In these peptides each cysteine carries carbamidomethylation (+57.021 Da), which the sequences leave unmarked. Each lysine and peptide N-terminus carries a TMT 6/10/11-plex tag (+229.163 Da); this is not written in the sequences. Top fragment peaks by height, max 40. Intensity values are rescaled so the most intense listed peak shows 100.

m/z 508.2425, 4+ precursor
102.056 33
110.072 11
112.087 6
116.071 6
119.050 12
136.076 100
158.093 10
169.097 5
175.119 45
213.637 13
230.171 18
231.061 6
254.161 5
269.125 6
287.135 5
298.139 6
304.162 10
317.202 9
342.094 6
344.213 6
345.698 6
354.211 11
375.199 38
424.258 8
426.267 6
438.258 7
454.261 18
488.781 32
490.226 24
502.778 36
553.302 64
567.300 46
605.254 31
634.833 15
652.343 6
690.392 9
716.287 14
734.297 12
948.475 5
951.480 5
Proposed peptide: SHPRPAEEYEDDAER (prob. 99%)
Theoretical neutral mass: 2028.9340 Da; Matched intensity: 74%; Cleavages seen: 12 of 14; Protein match: Titin (Ttn, A2ASS6); Taxon: Mus musculus; Observed mass: 2028.941 Da; Order taken from the database: P3-R4, P5-A6
Peak labels:
* 136.076 = Imm-Y
* 567.300 = b8++
* 175.119 = y1
* 375.199 = y3
* 502.778 = b7++
* 102.056 = Imm-E
* 605.254 = y5
* 490.226 = y4
* 230.171 = intact tag
* 454.261 = b2
* 716.287 = y6-H2O
* 734.297 = y6
* 354.211 = b4++
* 110.072 = Imm-H
* 158.093 = y1-NH3
* 304.162 = y2
* 317.202 = b1
* 690.392 = b4-NH3
* 438.258 = b6++
* 231.061 = int. DD
* 112.087 = Imm-R-NH3
* 298.139 = int. PAE
* 426.267 = a2
* 345.698 = b4-NH3++
* 287.135 = y2-NH3
* 254.161 = int. PR
* 169.097 = int. PA

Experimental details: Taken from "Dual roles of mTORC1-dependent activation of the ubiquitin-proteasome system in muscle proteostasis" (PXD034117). The material is from Mus musculus. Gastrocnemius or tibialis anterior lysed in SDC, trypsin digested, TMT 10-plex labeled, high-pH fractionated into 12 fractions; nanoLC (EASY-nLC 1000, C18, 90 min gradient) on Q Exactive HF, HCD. Sample details: material: skeletal muscle. The protease here was trypsin. Mass spectrometer used: Q Exactive HF.